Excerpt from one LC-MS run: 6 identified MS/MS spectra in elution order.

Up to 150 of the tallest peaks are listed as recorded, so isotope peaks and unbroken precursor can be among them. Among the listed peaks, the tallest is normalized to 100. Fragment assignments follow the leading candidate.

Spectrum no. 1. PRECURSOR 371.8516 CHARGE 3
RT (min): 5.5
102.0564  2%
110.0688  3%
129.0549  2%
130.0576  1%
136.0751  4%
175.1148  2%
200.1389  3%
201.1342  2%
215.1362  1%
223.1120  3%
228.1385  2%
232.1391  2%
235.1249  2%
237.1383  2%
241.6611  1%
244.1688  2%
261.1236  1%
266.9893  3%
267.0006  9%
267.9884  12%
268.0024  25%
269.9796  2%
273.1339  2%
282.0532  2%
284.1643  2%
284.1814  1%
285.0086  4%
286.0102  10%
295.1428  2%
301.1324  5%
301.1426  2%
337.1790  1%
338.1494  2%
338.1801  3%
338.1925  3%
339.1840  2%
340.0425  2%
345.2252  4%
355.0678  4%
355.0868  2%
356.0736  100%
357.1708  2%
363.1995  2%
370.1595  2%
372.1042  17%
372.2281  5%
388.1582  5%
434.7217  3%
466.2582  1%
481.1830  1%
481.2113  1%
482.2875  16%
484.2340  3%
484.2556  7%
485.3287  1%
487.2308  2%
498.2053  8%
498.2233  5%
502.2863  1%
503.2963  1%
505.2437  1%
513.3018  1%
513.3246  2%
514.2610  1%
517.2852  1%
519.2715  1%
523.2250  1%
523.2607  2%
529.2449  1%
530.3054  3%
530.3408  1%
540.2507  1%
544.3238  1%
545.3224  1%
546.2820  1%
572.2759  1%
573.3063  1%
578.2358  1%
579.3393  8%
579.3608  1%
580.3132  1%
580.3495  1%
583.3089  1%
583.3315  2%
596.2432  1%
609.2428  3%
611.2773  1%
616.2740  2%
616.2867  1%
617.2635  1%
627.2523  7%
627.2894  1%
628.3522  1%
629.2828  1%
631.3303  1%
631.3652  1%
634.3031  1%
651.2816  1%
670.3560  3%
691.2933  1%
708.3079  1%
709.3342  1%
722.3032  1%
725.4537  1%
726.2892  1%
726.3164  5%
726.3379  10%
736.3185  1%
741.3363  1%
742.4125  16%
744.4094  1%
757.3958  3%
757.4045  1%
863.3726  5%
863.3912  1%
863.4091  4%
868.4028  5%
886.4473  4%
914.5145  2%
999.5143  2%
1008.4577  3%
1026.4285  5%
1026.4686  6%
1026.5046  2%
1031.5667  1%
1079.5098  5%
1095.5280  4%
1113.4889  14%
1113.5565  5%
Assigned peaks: 484.2556 is y4, 583.3089 is y5 +V, 670.3560 is y6 +S, 757.3958 is y7 +S, 886.4473 is y8 +E, 999.5143 is y9 +L, 228.1385 is b2 +NL, 357.1708 is b3 +E, 484.2340 is b9^2, 868.4028 is y8-18, 434.7217 is y8-18^2, 200.1389 is a2, 1113.5565 is prec, 102.0564 is Imm-E, 110.0688 is Imm-H
Ranking:
* NLESSVAEHK: fairly confident, 90%
Share of listed intensity explained: 9%; Observed mass: 1112.533 Da

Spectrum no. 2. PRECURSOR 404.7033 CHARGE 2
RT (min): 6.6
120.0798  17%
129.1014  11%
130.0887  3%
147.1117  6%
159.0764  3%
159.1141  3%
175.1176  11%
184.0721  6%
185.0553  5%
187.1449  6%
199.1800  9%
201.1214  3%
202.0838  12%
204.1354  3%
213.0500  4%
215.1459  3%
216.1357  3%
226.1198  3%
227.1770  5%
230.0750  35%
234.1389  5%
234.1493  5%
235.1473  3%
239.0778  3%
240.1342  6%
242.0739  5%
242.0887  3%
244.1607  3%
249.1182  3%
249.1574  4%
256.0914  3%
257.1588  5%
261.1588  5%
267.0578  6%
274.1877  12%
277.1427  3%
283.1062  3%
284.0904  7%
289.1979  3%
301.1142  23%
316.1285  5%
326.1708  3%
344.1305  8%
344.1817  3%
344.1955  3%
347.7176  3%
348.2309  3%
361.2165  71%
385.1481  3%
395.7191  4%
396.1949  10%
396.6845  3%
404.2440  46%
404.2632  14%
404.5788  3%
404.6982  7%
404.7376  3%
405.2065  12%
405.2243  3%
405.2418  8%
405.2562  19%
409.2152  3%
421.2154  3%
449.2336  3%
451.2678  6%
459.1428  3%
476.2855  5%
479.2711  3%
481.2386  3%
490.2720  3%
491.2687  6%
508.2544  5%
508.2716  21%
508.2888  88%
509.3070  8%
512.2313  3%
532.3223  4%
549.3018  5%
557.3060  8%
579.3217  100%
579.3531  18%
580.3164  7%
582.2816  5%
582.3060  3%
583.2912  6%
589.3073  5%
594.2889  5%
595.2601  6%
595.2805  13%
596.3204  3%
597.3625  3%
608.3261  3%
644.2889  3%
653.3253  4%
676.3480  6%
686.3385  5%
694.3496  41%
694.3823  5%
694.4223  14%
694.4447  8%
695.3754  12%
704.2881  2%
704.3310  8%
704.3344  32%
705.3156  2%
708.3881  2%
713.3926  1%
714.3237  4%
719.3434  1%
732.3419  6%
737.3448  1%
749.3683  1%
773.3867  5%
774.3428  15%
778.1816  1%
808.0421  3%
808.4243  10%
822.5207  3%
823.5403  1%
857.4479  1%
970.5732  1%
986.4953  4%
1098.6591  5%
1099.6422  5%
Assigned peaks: 175.1176 is y1 +R, 274.1877 is y2 +V, 361.2165 is y3 +S, 508.2888 is y4 +F, 579.3217 is y5 +A, 694.3496 is y6 +D, 230.0750 is b2 +ND, 301.1142 is b3 +A, 257.1588 is y2-17, 344.1955 is y3-17, 490.2720 is y4-18, 491.2687 is y4-17, 676.3480 is y6-18, 213.0500 is b2-17, 283.1062 is b3-18, 284.0904 is b3-17, 202.0838 is a2, 396.1949 is prec-17^2, 404.6982 is prec^2, 120.0798 is Imm-F
Ranking:
* NDAFSVR: confident, 99%
Share of listed intensity explained: 44%; Observed mass: 807.392 Da

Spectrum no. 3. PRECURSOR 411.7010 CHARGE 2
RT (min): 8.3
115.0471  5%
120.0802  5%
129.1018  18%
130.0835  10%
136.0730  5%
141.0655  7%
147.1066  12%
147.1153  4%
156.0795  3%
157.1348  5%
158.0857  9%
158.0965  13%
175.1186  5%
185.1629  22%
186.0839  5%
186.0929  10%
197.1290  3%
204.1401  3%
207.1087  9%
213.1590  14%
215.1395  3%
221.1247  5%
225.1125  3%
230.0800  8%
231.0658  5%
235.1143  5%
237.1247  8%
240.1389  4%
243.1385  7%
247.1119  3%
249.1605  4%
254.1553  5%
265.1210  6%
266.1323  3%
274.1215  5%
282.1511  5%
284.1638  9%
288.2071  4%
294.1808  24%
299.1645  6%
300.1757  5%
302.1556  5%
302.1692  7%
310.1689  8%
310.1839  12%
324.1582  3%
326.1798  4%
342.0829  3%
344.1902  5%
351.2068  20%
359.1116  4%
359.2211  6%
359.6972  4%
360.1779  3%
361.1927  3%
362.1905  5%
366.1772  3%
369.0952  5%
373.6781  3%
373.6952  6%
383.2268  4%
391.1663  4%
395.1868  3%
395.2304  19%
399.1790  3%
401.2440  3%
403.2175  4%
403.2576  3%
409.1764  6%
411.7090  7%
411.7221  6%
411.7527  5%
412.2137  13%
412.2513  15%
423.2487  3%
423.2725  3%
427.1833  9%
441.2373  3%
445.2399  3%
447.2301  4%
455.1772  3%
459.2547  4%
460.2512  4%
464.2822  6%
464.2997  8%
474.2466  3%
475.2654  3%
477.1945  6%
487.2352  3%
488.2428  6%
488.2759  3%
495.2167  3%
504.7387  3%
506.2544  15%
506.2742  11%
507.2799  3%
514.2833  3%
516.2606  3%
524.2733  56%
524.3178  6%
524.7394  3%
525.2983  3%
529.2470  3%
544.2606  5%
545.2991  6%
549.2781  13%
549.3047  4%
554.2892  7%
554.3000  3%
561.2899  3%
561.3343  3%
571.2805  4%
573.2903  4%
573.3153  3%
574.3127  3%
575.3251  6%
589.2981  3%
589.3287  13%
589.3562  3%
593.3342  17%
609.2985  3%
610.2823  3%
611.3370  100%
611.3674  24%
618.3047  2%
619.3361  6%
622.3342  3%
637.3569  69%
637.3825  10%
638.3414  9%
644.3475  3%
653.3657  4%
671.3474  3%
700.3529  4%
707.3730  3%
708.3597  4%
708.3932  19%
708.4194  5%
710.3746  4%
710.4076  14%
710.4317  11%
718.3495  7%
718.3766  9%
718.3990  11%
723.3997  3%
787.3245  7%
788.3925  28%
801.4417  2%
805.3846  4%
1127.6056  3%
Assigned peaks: 147.1153 is y1 +K, 294.1808 is y2 +F, 351.2068 is y3 +G, 464.2822 is y4 +I, 593.3342 is y5 +E, 707.3730 is y6 +N, 230.0800 is b2 +DN, 129.1018 is y1-18, 575.3251 is y5-18, 455.1772 is b4-17, 411.7090 is prec^2, 120.0802 is Imm-F
Ranking:
* DNEIGFK: fairly confident, 90%
Share of listed intensity explained: 10%; Observed mass: 821.387 Da

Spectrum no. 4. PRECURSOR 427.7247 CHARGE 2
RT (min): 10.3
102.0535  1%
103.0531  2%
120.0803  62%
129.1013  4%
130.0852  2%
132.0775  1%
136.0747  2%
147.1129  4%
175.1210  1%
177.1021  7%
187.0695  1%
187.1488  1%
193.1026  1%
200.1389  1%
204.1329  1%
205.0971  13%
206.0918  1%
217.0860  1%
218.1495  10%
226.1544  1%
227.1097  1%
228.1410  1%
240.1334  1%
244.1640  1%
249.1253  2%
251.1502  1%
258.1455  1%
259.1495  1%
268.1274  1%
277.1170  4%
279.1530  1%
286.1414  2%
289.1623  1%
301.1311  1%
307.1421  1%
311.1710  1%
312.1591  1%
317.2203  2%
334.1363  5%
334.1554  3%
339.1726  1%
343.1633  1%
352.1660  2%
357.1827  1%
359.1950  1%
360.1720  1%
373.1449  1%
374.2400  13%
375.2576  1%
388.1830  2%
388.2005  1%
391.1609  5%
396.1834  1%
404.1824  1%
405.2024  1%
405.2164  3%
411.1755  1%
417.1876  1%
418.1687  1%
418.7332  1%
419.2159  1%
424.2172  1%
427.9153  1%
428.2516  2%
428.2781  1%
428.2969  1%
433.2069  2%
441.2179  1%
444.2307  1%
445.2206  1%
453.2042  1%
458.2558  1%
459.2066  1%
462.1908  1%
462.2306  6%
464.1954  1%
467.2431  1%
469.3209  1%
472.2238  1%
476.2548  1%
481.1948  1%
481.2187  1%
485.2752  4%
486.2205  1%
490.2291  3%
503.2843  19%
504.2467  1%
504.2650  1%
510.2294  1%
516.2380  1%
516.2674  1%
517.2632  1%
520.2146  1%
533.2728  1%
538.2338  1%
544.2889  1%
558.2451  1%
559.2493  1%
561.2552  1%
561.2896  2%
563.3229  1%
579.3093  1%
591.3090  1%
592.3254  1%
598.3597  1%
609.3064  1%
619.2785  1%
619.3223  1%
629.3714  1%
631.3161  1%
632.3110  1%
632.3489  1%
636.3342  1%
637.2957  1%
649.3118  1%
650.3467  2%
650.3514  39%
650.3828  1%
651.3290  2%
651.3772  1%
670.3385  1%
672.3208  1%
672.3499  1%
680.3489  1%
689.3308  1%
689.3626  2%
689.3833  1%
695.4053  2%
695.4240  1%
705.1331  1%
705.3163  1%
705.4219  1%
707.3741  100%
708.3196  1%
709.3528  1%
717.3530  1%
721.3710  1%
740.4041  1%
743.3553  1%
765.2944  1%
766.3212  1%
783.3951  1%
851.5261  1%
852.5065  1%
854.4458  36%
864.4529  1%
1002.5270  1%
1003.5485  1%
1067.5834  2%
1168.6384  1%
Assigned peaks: 147.1129 is y1 +K, 218.1495 is y2 +A, 317.2203 is y3 +V, 374.2400 is y4 +G, 503.2843 is y5 +E, 650.3514 is y6 +F, 707.3741 is y7 +G, 205.0971 is b2 +FG, 352.1660 is b3 +F, 538.2338 is b5 +EG, 637.2957 is b6 +V, 129.1013 is y1-18, 130.0852 is y1-17, 200.1389 is y2-18, 485.2752 is y5-18, 689.3626 is y7-18, 334.1554 is b3-18, 520.2146 is b5-18, 177.1021 is a2, 609.3064 is a6, 419.2159 is prec-17^2, 854.4458 is prec, 187.0695 is internal EG, 249.1253 is internal FE-28, 268.1274 is internal EGV-18, 277.1170 is internal FE, 286.1414 is internal EGV, 391.1609 is internal GFEG, 433.2069 is internal FEGV, 102.0535 is Imm-E, 120.0803 is Imm-F
Ranking:
* FGFEGVAK: confident, 99%
Share of listed intensity explained: 77%; Observed mass: 853.435 Da

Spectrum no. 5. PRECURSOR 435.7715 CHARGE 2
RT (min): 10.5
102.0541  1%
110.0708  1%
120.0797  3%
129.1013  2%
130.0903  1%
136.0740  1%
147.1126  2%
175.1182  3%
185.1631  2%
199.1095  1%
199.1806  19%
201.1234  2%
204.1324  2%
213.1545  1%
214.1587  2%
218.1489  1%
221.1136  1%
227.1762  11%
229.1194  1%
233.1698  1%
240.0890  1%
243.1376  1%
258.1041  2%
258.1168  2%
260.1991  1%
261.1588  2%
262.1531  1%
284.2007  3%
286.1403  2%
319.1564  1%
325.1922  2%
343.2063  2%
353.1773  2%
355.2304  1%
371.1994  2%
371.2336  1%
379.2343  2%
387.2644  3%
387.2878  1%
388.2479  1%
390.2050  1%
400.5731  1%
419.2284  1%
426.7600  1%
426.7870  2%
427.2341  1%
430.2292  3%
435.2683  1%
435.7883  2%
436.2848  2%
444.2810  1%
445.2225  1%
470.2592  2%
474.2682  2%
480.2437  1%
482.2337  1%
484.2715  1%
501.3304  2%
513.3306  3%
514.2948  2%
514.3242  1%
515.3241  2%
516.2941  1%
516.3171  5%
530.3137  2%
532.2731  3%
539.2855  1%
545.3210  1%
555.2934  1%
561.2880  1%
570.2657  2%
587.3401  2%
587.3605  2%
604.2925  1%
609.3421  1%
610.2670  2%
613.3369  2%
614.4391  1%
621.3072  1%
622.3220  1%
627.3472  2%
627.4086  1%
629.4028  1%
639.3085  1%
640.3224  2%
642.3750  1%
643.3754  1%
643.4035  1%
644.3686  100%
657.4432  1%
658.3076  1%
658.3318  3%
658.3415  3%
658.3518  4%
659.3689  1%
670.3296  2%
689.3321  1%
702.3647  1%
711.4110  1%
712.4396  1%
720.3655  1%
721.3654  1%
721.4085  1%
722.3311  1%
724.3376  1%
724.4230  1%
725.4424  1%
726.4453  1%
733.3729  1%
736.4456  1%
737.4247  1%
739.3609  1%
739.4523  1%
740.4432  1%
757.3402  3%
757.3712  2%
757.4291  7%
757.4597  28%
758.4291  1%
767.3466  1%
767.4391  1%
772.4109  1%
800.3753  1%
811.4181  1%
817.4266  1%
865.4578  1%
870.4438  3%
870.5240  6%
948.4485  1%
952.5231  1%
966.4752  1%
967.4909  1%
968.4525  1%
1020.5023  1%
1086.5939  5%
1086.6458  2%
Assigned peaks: 175.1182 is y1 +R, 387.2644 is y3 +IV, 516.3171 is y4 +E, 587.3605 is y5 +A, 644.3686 is y6 +G, 757.4597 is y7 +L, 379.2343 is y7^2, 227.1762 is b2 +IL, 284.2007 is b3 +G, 355.2304 is b4 +A, 484.2715 is b5 +E, 627.3472 is y6-17, 739.4523 is y7-18, 740.4432 is y7-17, 199.1806 is a2, 102.0541 is Imm-E
Ranking:
* ILGAEIVR: fairly confident, 90%
Share of listed intensity explained: 51%; Observed mass: 869.528 Da

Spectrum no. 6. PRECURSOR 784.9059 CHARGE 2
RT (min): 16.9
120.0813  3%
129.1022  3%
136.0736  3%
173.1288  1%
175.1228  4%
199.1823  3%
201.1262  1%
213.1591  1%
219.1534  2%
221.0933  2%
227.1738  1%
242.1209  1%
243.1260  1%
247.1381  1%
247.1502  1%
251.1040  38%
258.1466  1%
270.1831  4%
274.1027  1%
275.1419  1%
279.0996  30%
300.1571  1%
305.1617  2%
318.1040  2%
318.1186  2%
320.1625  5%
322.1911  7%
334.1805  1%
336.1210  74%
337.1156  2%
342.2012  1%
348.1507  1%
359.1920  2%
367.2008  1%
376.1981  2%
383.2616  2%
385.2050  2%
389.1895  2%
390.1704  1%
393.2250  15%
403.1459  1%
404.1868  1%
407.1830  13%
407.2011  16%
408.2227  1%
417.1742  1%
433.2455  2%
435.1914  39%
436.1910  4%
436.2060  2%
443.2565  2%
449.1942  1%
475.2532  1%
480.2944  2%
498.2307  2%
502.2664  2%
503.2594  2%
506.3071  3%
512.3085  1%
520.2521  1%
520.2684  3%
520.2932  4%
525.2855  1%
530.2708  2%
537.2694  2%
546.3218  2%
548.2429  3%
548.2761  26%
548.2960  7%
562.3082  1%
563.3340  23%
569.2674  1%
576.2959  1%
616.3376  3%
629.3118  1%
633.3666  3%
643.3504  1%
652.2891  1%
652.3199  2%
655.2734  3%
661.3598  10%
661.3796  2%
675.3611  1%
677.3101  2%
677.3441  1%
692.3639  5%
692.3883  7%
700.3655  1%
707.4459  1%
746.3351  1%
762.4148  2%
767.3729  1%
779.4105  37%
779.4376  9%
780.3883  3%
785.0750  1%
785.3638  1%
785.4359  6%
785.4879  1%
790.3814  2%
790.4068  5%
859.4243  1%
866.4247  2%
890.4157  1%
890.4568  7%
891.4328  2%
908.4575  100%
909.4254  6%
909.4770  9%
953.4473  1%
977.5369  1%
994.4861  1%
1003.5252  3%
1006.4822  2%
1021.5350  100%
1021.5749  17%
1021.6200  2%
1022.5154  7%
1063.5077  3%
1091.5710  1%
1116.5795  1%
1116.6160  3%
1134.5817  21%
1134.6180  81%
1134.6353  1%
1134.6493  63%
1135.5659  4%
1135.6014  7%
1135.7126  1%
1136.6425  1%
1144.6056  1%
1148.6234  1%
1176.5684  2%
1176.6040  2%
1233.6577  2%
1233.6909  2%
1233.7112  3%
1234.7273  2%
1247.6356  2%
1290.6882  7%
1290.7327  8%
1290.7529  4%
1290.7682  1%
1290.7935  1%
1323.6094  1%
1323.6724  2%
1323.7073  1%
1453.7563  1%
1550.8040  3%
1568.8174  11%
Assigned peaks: 175.1228 is y1 +R, 322.1911 is y2 +F, 393.2250 is y3 +A, 506.3071 is y4 +I, 563.3340 is y5 +G, 692.3639 is y6 +E, 779.4105 is y7 +S, 908.4575 is y8 +E, 1021.5350 is y9 +I, 1134.6180 is y10 +L, 1233.6909 is y11 +V, 1290.6882 is y12 +G, 1453.7563 is y13 +Y, 279.0996 is b2 +DY, 336.1210 is b3 +G, 435.1914 is b4 +V, 548.2761 is b5 +L, 661.3598 is b6 +I, 790.4068 is b7 +E, 1006.4822 is b9 +SE, 1063.5077 is b10 +G, 1176.5684 is b11 +I, 1247.6356 is b12 +A, 305.1617 is y2-17, 376.1981 is y3-17, 675.3611 is y6-17, 890.4568 is y8-18, 891.4328 is y8-17, 1003.5252 is y9-18, 502.2664 is y9-18^2, 1116.6160 is y10-18, 318.1040 is b3-18, 417.1742 is b4-18, 530.2708 is b5-18, 643.3504 is b6-18, 859.4243 is b8-18, 251.1040 is a2, 633.3666 is a6, 213.1591 is internal VL, 221.0933 is internal YG, 270.1831 is internal GVL, 274.1027 is internal SEG, 300.1571 is internal EGI, 320.1625 is internal YGV, 403.1459 is internal ESEG, 433.2455 is internal YGVL, 443.2565 is internal LIES, 120.0813 is Imm-F, 136.0736 is Imm-Y, 436.1910 is b4 iso1
Ranking:
* DYGVLIESEGIAFR: confident, 99%
Share of listed intensity explained: 66%; Observed mass: 1567.797 Da

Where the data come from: The specimen is from Strongyloides stercoralis. The study characterises the proteome of Strongyloides stercoralis infective third-stage larvae (iL3) cultured from the stool of an infected person. Identified proteins were annotated by GO and InterPro terms and screened for low homology and predicted B-cell epitopes to propose serodiagnostic candidates. There is no comparison between conditions. Conditions of this sample: material: infective third-stage larvae (iL3); time: 3 days agar plate culture; extract: RapiGest SF in TEAB lysate, tryptic digest. The enzyme used for digestion was trypsin. Data acquired on TripleTOF 5600.